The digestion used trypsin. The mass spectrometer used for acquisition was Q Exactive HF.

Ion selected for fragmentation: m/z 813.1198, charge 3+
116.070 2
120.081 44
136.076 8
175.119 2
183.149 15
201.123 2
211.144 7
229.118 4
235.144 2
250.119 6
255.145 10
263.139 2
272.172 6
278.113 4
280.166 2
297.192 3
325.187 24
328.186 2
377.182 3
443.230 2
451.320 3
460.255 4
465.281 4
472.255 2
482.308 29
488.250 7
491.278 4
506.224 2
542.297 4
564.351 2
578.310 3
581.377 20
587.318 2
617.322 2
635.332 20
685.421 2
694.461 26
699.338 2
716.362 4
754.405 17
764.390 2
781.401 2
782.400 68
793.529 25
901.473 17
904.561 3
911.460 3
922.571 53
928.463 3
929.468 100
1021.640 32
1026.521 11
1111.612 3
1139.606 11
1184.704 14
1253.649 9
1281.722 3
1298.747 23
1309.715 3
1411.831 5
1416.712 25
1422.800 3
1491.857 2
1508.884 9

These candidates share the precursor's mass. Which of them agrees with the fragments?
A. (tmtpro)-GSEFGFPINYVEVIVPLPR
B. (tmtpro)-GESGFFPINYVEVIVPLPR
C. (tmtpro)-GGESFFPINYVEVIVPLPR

Which one? B, (tmtpro)-GESGFFPINYVEVIVPLPR. The b and y ion matches total 19 for A, 21 for B and 19 for C.

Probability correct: 99%
Identified fragments: 175.12 (y1); 272.17 (y2); 482.31 (y4); 581.38 (y5); 694.46 (y6); 793.53 (y7); 922.57 (y8); 1021.64 (y9); 1184.70 (y10); 1298.75 (y11); 1411.83 (y12); 1508.88 (y13); 491.28 (b2); 578.31 (b3); 635.33 (b4); 782.40 (b5); 929.47 (b6); 1026.52 (b7); 1139.61 (b8); 1253.65 (b9); 1416.71 (b10); 255.15 (y2-NH3); 465.28 (y4-NH3); 564.35 (y5-NH3); 904.56 (y8-H2O); 1281.72 (y11-NH3); 1491.86 (y13-NH3); 617.32 (b4-H2O); 764.39 (b5-H2O); 911.46 (b6-H2O); 754.41 (a5); 901.47 (a6); 1111.61 (a8); 183.15 (int(PI-CO)); 201.12 (int(VE-CO)); 211.14 (int(PI)); 229.12 (int(VE)); 235.14 (int(YV-CO)); 250.12 (int(NY-CO)); 263.14 (int(YV)); 278.11 (int(NY)); 325.19 (int(PIN)); 328.19 (int(VEV)); 377.18 (int(NYV)); 472.26 (int(FPIN)); 488.25 (int(PINY)); 506.22 (int(NYVE)); 587.32 (int(PINYV)); 716.36 (int(PINYVE)); 120.08 (Imm-F); 136.08 (Imm-Y)